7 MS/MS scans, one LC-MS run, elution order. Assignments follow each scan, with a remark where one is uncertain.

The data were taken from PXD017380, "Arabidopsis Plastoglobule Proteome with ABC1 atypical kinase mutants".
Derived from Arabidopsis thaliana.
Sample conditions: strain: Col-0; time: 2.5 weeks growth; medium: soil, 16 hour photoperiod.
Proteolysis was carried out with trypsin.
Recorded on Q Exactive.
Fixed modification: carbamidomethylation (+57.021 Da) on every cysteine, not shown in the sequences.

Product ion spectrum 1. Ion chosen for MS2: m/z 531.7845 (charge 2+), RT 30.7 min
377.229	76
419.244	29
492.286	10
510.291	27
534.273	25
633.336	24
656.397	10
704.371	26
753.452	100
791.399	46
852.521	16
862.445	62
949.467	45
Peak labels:
419.244 → y3 +FPR
534.273 → y4 +D
633.336 → y5 +V
704.371 → y6 +A
862.445 → y8 +AS
949.467 → y9 +S
791.399 → b8
Possible sequences:
- LSASAVDFPR [near certain, 99%]
Molecular formula: C47H75N13O15 | Precursor error: +3.7 ppm | Neutral mass: 1061.554 Da

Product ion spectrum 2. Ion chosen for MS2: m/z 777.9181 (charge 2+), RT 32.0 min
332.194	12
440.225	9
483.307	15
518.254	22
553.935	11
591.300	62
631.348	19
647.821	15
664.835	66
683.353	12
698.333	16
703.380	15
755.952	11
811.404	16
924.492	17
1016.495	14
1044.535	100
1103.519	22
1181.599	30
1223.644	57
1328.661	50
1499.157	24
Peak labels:
332.194 → y3 +ANK
518.254 → y5 +GE
631.348 → y6 +L
1044.535 → y10
1181.599 → y11 +H
591.300 → y11^2
1328.661 → y12 +F
664.835 → y12^2
683.353 → b6
811.404 → b7 +Q
924.492 → b8 +I
1223.644 → b11 +LGE
Possible sequences:
- LIFHGDQILGEANK [near certain, 99%]
Molecular formula: C70H111N19O21 | Precursor error: +0.9 ppm | Neutral mass: 1553.822 Da

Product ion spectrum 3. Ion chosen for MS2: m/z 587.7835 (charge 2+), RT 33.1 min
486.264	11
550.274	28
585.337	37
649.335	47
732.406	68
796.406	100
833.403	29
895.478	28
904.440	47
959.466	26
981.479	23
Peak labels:
550.274 → y4
649.335 → y5 +V
796.406 → y6 +F
959.466 → y7 +Y
486.264 → y4-CH4SO
585.337 → y5-CH4SO
732.406 → y6-CH4SO
Possible sequences:
- GASYFVM(ox)DLR [very likely, 90%]
Molecular formula: C52H79N13O16S | Precursor error: +3.1 ppm | Neutral mass: 1173.552 Da

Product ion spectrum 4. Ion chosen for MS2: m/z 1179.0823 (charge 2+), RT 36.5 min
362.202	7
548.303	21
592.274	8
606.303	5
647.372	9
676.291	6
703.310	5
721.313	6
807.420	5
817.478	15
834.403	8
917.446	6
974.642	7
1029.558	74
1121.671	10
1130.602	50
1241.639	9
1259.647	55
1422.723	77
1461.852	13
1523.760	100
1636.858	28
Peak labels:
362.202 → y3 +QSK
548.303 → y5 +SV
647.372 → y6 +V
817.478 → y8 +GL
1029.558 → y10 +PD
1130.602 → y11 +T
1259.647 → y12 +E
1422.723 → y13 +Y
1523.760 → y14 +T
1636.858 → y15 +L
721.313 → b7
834.403 → b8 +L
1241.639 → y12-H2O
703.310 → b7-H2O
917.446 → b9-H2O
Possible sequences:
- LESGGYNLTYETPDGLVSVQSK [very likely, 90%]
Molecular formula: C103H161N25O38 | Precursor error: +2.8 ppm | Protein: Protoporphyrinogen oxidase 1, chloroplastic (PPOX1, P55826) | Neutral mass: 2356.150 Da

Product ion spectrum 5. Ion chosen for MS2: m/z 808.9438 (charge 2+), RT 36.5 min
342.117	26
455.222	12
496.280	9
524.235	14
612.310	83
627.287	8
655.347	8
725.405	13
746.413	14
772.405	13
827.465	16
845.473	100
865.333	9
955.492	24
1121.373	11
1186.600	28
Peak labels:
772.405 → y7
746.413 → b8
845.473 → b9 +V
1186.600 → b12 +PDE
827.465 → b9-H2O
Possible sequences:
- KLSSSATAVPDELSLV [toss-up, 60%]
Neutral mass: 1615.873 Da

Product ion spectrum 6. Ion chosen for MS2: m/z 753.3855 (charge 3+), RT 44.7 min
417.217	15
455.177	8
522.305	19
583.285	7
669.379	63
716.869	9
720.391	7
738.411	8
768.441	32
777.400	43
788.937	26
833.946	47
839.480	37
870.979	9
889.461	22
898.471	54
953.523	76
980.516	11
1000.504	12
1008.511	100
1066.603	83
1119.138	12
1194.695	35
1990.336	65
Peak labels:
522.305 → y4
669.379 → y5 +F
768.441 → y6 +V
839.480 → y7 +A
953.523 → y8 +N
1066.603 → y9 +L
1194.695 → y10 +K
777.400 → y13^2 +DDE
833.946 → y14^2 +L
898.471 → y15^2 +E
1008.511 → y17^2 +GY
889.461 → y15-H2O^2
Possible sequences:
- ELGYELDDEKLNAVFSLFR [near certain, 99%]
Molecular formula: C103H156N24O33 | Precursor error: +3.5 ppm | Neutral mass: 2257.135 Da

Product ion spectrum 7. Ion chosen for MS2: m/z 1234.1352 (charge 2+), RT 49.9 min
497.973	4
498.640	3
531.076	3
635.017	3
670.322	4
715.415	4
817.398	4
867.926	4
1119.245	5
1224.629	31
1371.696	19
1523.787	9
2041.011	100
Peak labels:
1224.629 → y10
1371.696 → y11 +F
2041.011 → y18
Possible sequences:
- LDVVPGAMELAFPFYTLEDAIR [toss-up, 60%]
Neutral mass: 2466.256 Da